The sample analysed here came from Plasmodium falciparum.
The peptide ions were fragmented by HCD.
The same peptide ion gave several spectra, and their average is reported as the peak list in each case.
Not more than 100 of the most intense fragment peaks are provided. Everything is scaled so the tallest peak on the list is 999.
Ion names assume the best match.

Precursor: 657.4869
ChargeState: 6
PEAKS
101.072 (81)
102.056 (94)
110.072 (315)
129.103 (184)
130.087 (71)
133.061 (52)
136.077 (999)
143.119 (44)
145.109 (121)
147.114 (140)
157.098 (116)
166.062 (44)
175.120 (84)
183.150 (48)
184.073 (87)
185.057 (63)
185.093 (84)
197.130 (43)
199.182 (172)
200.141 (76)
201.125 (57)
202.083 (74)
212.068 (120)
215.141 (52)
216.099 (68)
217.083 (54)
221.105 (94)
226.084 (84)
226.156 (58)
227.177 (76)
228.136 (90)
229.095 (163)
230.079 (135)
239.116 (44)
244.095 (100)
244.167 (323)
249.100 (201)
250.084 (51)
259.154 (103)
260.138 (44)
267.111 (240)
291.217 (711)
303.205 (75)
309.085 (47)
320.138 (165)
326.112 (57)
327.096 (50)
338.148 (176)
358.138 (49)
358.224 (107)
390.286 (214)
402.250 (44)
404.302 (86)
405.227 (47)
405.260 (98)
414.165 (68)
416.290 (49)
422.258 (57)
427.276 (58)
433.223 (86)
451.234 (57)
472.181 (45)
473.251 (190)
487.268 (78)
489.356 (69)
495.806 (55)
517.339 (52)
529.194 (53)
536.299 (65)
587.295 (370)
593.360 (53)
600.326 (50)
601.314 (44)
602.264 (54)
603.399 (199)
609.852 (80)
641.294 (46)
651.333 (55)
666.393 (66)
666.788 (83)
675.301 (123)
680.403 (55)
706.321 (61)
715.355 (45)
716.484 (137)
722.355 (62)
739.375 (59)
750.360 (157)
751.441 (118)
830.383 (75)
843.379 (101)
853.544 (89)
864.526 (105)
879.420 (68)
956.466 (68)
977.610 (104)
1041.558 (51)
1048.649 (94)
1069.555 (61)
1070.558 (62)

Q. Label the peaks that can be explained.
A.
101.072  Imm-Q
102.056  Imm-E
110.072  Imm-H
136.077  Imm-Y
145.109  tag ion
259.154  b1
291.217  y1
358.138  int(NNE)
358.224  b2
390.286  y2
414.165  int(PSND)
427.276  y6^2
472.181  int(NNNE)
473.251  b3
489.356  y3
495.806  y7^2
529.194  int(PSNDD)
587.295  b4
603.399  y4
609.852  y9^2
666.393  y10^2
716.484  y5
722.355  a5
739.375  y18^3
750.360  b5
853.544  y6

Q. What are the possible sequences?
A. (+144.10)-NVDNYQNNNEYVIPSNDDNNQINNHHINVVK(+144.10)
How sure: 0.99

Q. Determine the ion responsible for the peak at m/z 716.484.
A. m/z 716.484 is y5: the last 5 residues (INVVK), charge 1+.

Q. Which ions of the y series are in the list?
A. y1, y2, y3, y4, y5, y6, y7, y9, y10 and y18.